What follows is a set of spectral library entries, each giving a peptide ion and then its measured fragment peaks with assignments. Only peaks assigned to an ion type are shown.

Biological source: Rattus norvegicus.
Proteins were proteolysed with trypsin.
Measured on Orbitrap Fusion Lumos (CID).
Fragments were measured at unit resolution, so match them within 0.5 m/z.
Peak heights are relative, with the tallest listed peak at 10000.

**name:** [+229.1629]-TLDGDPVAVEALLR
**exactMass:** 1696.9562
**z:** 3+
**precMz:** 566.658
m/z (Th) | int | label
998.54 | 1304 | b8
927.60 | 1996 | b7
828.41 | 1171 | b6
772.46 | 1116 | y7 iso1
771.54 | 4757 | y7
762.58 | 2055 | b13++
731.37 | 3145 | b5
705.72 | 3806 | b12++
701.40 | 1408 | y6 iso1
700.40 | 5344 | y6
649.39 | 6117 | b11++
613.83 | 2677 | b10++
601.37 | 4163 | y5
560.68 | 4373 | p-H2O+++
549.22 | 10000 | b9++
499.89 | 7806 | b8++
484.27 | 1741 | y9++
472.34 | 3856 | y4
464.36 | 5463 | b7++
401.34 | 1880 | y3
386.35 | 1621 | y7++
288.21 | 2501 | y2
$$$$
Certainty: almost certain

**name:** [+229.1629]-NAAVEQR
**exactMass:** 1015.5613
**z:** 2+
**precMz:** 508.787
m/z (Th) | int | label
842.45 | 1470 | b6
715.44 | 523 | b5 iso1
714.39 | 10000 | b5
673.40 | 1480 | y6
585.35 | 2143 | b4
499.87 | 8802 | p-H2O++
303.15 | 8205 | y2
286.21 | 1085 | y2-NH3
$$$$
Certainty: almost certain

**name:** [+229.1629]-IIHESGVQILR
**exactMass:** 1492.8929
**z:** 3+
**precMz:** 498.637
m/z (Th) | int | label
902.52 | 361 | y8 iso1
901.48 | 1144 | y8
883.49 | 207 | y8-H2O
773.42 | 870 | y7 iso1
772.49 | 4077 | y7
686.41 | 530 | y6 iso1
685.44 | 2085 | y6
660.47 | 372 | b10++
629.24 | 233 | y5 iso1
628.39 | 527 | y5
594.33 | 548 | b3 iso1
593.42 | 2369 | b3
547.45 | 1361 | b8++
530.39 | 367 | y4 iso1
529.32 | 2627 | y4
519.92 | 367 | y9++
492.76 | 10000 | p-H2O+++
483.29 | 1200 | b7++
457.24 | 335 | b2 iso1
456.32 | 2952 | b2
451.41 | 294 | y8++
433.88 | 1804 | b6++
405.32 | 2891 | b5++
402.27 | 128 | y3 iso1
401.28 | 891 | y3
361.84 | 3945 | b4++
297.26 | 3403 | b3++
288.20 | 497 | y2
175.09 | 322 | y1
$$$$
Certainty: almost certain

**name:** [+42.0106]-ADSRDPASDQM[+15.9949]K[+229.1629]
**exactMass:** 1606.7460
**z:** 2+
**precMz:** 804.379
m/z (Th) | int | label
1021.55 | 3543 | y7
958.40 | 439 | b9 iso1
957.42 | 6734 | b9
795.37 | 2996 | p-H2O++
756.23 | 367 | b7 iso1
755.27 | 852 | b7
690.37 | 10000 | y10++
652.16 | 304 | y3 iso1
651.36 | 2269 | y3
587.31 | 6457 | b5
$$$$
Certainty: almost certain

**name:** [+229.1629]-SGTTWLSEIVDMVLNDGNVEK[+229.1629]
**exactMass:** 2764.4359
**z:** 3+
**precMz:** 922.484
m/z (Th) | int | label
1762.06 | 537 | b14
1649.93 | 731 | b13 iso1
1648.90 | 1329 | b13
1549.87 | 613 | b12
1419.83 | 531 | b11 iso1
1418.76 | 706 | b11
1304.76 | 544 | b10 iso1
1303.81 | 1749 | b10
1204.73 | 779 | b9
1195.82 | 2878 | b20++
1131.04 | 5293 | b19++
1118.59 | 1019 | y8 iso1
1117.64 | 2063 | y8
1100.57 | 648 | y8-NH3
1091.61 | 1085 | b8
1024.96 | 1005 | b17++
1005.59 | 760 | y7 iso1
1004.56 | 3228 | y7
996.09 | 1152 | b16++
987.26 | 1995 | b16-H2O++
890.51 | 1908 | y6
881.45 | 1582 | b14++
875.57 | 1030 | b6
825.09 | 10000 | b13++
776.41 | 1614 | y5 iso1
775.48 | 5952 | y5
762.38 | 465 | b5
718.47 | 740 | y4
710.06 | 1843 | b11++
652.45 | 1936 | b10++
604.42 | 556 | y3
506.31 | 664 | y2 iso1
505.34 | 3098 | y2
487.27 | 660 | y2-H2O
377.29 | 535 | y1 iso1
376.29 | 3677 | y1
$$$$
Certainty: almost certain

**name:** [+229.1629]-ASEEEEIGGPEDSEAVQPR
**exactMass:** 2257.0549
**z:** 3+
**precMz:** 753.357
m/z (Th) | int | label
1357.65 | 158 | b11
1241.64 | 419 | y12
1184.55 | 246 | y11
1132.46 | 160 | b9 iso1
1131.58 | 952 | b9
1127.53 | 342 | y10
1074.50 | 944 | b8
1018.50 | 397 | b7 iso1
1017.45 | 3330 | b7
994.02 | 764 | b17++
930.03 | 10000 | b16++
905.46 | 154 | b6 iso1
904.48 | 1107 | b6
880.43 | 4583 | b15++
844.95 | 534 | b14++
835.90 | 425 | b14-H2O++
786.35 | 283 | y7
780.33 | 659 | b13++
775.31 | 223 | b5
699.32 | 262 | y6
677.76 | 255 | y13++
646.30 | 249 | b4
621.33 | 715 | y12++
592.84 | 726 | y11++
570.26 | 446 | y5
566.28 | 206 | b9++
564.38 | 1032 | y10++
401.30 | 146 | y3 iso1
400.23 | 3721 | y3
383.17 | 257 | y3-NH3
382.21 | 206 | y3-H2O
272.16 | 1207 | y2
$$$$
Certainty: almost certain